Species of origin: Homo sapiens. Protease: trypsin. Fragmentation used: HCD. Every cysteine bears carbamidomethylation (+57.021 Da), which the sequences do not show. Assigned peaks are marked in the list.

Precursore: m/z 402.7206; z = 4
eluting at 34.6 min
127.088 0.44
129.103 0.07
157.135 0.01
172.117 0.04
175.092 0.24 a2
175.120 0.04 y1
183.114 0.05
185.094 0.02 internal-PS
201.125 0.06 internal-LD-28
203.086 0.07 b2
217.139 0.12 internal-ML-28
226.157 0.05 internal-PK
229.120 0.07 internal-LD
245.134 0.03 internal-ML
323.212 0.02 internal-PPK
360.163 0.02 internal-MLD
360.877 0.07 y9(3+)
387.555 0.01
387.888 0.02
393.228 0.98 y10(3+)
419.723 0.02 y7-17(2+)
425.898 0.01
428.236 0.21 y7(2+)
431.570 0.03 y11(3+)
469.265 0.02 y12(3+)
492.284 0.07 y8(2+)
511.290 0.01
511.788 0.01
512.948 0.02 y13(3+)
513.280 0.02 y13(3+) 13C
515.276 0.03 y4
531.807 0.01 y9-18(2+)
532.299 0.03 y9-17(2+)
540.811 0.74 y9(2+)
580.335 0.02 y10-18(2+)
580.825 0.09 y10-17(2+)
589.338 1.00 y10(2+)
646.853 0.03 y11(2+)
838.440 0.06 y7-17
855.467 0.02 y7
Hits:
1. AMLDPPKPSRGPWR: firm
Calculated monoisotopic mass: 1606.8402 Da
Precursor mass error: +8.1 ppm
Backbone bonds with an ion: 9 of 13